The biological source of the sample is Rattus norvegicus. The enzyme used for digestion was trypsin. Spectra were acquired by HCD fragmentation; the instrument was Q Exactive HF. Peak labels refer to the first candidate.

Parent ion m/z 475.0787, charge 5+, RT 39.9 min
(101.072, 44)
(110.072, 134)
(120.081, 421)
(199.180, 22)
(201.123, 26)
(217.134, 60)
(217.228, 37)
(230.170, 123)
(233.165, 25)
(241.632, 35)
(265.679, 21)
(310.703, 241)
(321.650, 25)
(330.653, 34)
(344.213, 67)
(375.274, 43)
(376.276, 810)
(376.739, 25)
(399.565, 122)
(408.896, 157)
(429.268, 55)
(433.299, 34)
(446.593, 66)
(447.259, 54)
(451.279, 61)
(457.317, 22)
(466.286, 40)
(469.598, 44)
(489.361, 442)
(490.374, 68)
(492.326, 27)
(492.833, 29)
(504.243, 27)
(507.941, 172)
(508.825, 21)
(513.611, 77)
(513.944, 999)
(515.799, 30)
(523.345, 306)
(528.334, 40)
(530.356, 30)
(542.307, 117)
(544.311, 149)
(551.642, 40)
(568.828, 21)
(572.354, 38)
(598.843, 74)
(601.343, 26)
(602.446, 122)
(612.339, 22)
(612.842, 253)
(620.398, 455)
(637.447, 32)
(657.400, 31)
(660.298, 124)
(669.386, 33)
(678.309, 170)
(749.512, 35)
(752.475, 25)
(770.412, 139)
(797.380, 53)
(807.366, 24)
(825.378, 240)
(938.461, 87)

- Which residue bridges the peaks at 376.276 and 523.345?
  Gap 147.069: phenylalanine (F), residue mass 147.068.

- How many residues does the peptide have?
  15 amino acid residues.

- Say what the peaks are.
  376.276	y1
523.345	y2
620.398	y3
310.703	y3++
451.279	b4++
515.799	b5++
544.311	b6++
612.842	b7++
408.896	b7+++
669.386	b8++
446.593	b8+++
770.412	b10++
513.944	b10+++
551.642	b11+++
201.123	LS internal
101.072	imm. Q
110.072	imm. H
120.081	imm. F
230.170	intact tag

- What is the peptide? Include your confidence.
  (+229.16)-K(+229.16)AQDEGHLSDIVPFK(+229.16) (confidence 99%)

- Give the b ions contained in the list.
  b4, b5, b6, b7, b8, b10 and b11.

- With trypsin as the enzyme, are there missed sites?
  1 skipped, after K1.